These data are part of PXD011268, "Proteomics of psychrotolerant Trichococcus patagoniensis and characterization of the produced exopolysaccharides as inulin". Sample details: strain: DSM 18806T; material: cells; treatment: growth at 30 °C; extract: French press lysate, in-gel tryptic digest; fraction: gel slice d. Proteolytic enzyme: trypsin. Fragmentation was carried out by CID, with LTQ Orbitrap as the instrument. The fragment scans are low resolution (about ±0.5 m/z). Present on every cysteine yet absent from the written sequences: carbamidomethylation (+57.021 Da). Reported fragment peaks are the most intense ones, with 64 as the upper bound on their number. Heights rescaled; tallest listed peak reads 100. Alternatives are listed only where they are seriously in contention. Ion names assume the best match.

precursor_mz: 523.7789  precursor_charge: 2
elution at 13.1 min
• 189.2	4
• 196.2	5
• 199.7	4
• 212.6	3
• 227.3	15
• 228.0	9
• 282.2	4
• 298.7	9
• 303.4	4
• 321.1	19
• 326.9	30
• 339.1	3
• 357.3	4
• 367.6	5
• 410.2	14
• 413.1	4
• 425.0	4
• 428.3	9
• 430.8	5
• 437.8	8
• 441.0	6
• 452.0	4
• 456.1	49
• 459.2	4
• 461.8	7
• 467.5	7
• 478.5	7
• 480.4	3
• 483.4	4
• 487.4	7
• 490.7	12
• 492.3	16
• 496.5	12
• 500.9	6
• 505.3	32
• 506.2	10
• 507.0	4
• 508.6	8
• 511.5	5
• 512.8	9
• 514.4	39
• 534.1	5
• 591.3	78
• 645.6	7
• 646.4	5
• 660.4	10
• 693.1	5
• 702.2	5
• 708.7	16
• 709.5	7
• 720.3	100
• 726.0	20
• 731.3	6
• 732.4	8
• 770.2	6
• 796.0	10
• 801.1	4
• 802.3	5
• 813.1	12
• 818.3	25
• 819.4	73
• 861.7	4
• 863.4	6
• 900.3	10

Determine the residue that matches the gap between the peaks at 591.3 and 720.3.
With a residue mass of 129.0, glutamate (E) matches the gap of 129.0.

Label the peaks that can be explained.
{"228.0": "b3", "321.1": "y3", "326.9": "b4", "410.2": "y8++", "456.1": "b5", "514.4": "p-H2O++", "534.1": "y5", "591.3": "y6", "702.2": "y7-H2O", "720.3": "y7", "802.3": "y8-NH3", "813.1": "b9", "819.4": "y8", "900.3": "b10"}

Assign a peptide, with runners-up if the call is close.
GGIVEGNVSSK
Chance of being right: 0.99

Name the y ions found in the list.
y3, y5, y6, y7 and y8.

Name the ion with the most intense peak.
mz=720.3; ion=y7; description=the last 7 residues (EGNVSSK), charge 1+

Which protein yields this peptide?
Large ribosomal subunit protein uL10 (rplJ, A0A2T5IJD6), residues 111 to 121.